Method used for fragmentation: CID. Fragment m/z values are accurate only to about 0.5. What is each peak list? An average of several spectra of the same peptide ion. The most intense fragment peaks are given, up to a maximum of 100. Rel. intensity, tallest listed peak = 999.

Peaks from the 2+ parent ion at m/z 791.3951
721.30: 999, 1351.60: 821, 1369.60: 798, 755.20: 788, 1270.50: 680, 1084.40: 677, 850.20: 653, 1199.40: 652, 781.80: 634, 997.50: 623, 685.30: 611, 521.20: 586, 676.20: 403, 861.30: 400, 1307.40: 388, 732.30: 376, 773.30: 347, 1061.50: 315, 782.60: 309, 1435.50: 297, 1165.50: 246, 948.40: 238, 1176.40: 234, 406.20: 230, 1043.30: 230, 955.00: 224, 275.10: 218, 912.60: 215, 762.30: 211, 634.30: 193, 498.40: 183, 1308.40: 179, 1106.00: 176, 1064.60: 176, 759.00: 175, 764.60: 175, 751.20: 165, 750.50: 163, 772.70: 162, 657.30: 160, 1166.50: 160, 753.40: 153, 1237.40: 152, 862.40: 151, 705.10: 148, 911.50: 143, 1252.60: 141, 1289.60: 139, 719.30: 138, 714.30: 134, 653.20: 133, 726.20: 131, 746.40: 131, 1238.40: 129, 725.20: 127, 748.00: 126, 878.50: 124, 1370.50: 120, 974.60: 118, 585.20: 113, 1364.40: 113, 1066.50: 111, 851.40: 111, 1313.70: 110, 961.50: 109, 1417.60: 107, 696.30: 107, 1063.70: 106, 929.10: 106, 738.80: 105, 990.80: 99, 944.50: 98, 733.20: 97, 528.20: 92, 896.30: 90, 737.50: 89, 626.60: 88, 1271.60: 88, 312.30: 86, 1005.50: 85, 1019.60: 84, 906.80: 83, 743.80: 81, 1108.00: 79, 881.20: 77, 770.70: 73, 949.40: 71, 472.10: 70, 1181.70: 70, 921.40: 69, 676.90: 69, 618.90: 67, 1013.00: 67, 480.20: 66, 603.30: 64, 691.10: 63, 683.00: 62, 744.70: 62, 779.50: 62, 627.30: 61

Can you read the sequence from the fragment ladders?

The precursor at m/z 791.3951, charge 2+, has a neutral mass of 1580.776 Da.

y ladder as read from the C-terminus, with water plus a proton (19.018) as the base:
y? 275.10: +256.08 = maybe K/Q + K/Q
y? 406.20: +131.10 = M
y? 521.20: +115.00 = D
y? 634.30: +113.10 = L/I
y? 721.30: +87.00 = S
y? 850.20: +128.90 = E
y? 997.50: +147.30 = F
y? 1084.40: +86.90 = S
y? 1199.40: +115.00 = D
y? 1270.50: +71.10 = A
y? 1369.60: +99.10 = V
From the end of the y ladder to the whole peptide (MH+): 212.18 = perhaps D + P, or L/I + V (order unknown)

Series: b; read from: N-terminus; start: a proton (1.007):
b? 312.30: +311.29 = a stretch of undetermined residues
b? 585.20: +272.90 = perhaps S + W (order unknown)
b? 732.30: +147.10 = F
b? 861.30: +129.00 = E
b? 948.40: +87.10 = S
b? 1061.50: +113.10 = L/I
b? 1176.40: +114.90 = D
b? 1307.40: +131.00 = M
b? 1435.50: +128.10 = perhaps K/Q, or A + G (order unknown)
End of the b ladder to MH+ - H2O: 128.27 = K/Q

What the steps support is [212.18]VADSFESLDM[128.10](K/Q); they leave the rest open. Any L could be I.

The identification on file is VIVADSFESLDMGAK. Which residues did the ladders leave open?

212.18 = VI (calculated 212.152)
128.10 = GA (calculated 128.059)
Its calculated mass is 1580.776 Da, and the precursor gives 1580.776.

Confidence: secure, 99%
Labelled peaks:
* 275.10 = y3+
* 406.20 = y4+
* 521.20 = y5+
* 634.30 = y6+
* 721.30 = y7+
* 850.20 = y8+
* 997.50 = y9+
* 1084.40 = y10+
* 1199.40 = y11+
* 1270.50 = y12+
* 1369.60 = y13+
* 685.30 = y13++
* 312.30 = b3+
* 585.20 = b6+
* 732.30 = b7+
* 861.30 = b8+
* 948.40 = b9+
* 1061.50 = b10+
* 1176.40 = b11+
* 1307.40 = b12+
* 1435.50 = b14+
* 480.20 = b5-H2O+
* 714.30 = b7-H2O+
* 1289.60 = b12-H2O+
* 1417.60 = b14-H2O+
* 733.20 = b7+ 13C
* 862.40 = b8+ 13C
* 949.40 = b9+ 13C
* 1271.60 = y12+ 13C
* 1308.40 = b12+ 13C
* 1370.50 = y13+ 13C